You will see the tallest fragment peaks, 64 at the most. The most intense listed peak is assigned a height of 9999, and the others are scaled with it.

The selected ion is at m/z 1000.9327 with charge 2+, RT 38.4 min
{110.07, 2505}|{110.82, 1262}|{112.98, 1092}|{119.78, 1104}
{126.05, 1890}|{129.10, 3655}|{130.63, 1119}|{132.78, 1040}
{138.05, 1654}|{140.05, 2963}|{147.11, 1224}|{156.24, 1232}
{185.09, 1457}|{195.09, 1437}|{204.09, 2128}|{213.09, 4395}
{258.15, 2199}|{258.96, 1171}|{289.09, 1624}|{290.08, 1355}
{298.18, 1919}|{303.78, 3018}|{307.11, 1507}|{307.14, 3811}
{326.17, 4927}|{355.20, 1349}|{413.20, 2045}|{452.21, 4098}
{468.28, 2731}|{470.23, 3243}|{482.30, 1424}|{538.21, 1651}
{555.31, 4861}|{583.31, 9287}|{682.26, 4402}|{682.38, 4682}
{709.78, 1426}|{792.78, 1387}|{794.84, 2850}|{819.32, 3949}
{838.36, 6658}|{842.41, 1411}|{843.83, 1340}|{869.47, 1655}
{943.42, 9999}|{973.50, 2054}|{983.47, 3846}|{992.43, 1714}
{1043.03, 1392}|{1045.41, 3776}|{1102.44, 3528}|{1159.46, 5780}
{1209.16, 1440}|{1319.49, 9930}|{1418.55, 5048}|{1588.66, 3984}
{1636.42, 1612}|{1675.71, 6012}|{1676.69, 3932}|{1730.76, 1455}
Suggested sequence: DPISGLVC(+57.02)GGPEHGSC(+57.02)AC(+57.02)K
How sure: 99%
PTMs: carbamidomethylation on C8, carbamidomethylation on C16 and carbamidomethylation on C18 | Precursor error: -2.1 ppm | Order not fixed by the main ion series: P11-E12, G14-S15, C16-A17
Fragment annotation: 110.07 -> imm H, 129.10 -> y1-H2O+, 147.11 -> y1+, 185.09 -> a2+, 195.09 -> int HG, 213.09 -> b2+, 258.15 -> int ISG, 298.18 -> a3+, 307.14 -> y2+, 326.17 -> b3+, 355.20 -> int PISG, 413.20 -> b4+, 452.21 -> b5-H2O+, 468.28 -> int PISGL, 470.23 -> b5+, 538.21 -> y4+, 555.31 -> a6+, 583.31 -> b6+, 682.26 -> y6+, 682.38 -> b7+, 709.78 -> y13++, 794.84 -> y15++, 819.32 -> y7+, 838.36 -> y16++, 842.41 -> b8+, 943.42 -> y18++, 992.43 -> prec-NH3++, 1045.41 -> y9+, 1102.44 -> y10+, 1159.46 -> y11+, 1319.49 -> y12+, 1418.55 -> y13+, 1588.66 -> y15+, 1675.71 -> y16+, 1676.69 -> b17-H2O+

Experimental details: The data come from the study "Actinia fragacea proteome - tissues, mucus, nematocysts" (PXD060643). Sample species: Actinia fragacea. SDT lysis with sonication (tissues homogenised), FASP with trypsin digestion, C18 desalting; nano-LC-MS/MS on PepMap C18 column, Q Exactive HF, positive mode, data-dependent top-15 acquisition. Experimental condition: extract: SDT buffer protein extract, trypsin digest. enzyme=trypsin. Setup: Q Exactive HF, HCD.